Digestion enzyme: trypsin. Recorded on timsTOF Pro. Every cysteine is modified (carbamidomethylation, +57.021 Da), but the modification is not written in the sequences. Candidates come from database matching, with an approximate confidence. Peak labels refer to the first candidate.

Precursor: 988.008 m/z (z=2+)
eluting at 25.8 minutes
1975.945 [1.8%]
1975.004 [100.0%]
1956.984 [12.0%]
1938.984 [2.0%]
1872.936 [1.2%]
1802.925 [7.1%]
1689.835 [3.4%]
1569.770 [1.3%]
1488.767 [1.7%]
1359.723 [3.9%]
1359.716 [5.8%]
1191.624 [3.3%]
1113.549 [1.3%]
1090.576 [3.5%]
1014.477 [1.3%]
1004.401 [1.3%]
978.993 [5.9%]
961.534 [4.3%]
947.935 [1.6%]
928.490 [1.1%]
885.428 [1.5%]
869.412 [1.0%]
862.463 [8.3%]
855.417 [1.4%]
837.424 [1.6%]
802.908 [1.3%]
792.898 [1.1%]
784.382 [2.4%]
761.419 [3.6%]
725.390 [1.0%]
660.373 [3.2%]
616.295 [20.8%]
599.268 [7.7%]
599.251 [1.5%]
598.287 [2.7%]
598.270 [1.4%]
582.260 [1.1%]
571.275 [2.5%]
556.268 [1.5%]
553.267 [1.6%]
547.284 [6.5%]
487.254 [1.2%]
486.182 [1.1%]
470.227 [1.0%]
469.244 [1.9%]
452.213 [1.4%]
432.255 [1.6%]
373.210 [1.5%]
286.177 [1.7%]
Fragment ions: none
Candidate: unassigned
Measured neutral mass: 1974.001 Da